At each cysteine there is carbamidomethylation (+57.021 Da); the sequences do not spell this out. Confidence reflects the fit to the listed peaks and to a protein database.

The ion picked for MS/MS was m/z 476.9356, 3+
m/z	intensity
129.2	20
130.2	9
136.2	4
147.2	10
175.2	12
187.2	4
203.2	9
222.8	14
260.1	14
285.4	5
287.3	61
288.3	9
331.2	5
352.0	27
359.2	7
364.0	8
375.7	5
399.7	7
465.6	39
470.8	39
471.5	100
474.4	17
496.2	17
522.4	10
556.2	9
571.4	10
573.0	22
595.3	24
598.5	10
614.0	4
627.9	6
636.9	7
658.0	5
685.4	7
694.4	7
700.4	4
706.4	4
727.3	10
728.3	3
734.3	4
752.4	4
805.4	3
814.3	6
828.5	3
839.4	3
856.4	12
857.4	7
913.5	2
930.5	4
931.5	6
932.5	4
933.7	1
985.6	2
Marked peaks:
175.2 y1
222.8 y3^2
287.3 y4^2
352.0 y5^2
930.5 y7
465.6 y7^2
522.4 y8^2
573.0 y9^2
598.5 b5
727.3 b6
856.4 b7
985.6 b8
571.4 b9^2
627.9 b10^2
556.2 y4-NH3
685.4 y5-NH3
470.8 p-H2O^3
728.3 b6 iso1
857.4 b7 iso1
What it could be: {"QRTLVEEERLR": 0.99}
Calculated mass: 1427.7845 Da
Intensity explained: 47%
Cleavages seen: 9 of 10
Protein: SRC kinase signaling inhibitor 1 (Srcin1, Q9QWI6)
Residues: 778-788
Measured neutral mass: 1427.785 Da

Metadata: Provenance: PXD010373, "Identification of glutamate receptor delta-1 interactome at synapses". The sample derives from Mus musculus. Synaptic membranes from P15 brains; IP with anti-GluD1 or rabbit IgG cross-linked to protein G magnetic beads; on-bead trypsin/LysC digestion, C18 StageTip; nanoLC C18 50 cm, 100 min gradient; Orbitrap Fusion, HCD, ion trap MS/MS. Conditions of this sample: strain: Swiss; material: brain synaptic membrane fraction; time: postnatal day 15; extract: immunoprecipitation, on-bead tryptic digest. Enzyme: trypsin. The instrument in this experiment was Orbitrap Fusion Lumos; ions were fragmented by HCD. The fragment scans are low resolution (about ±0.5 m/z).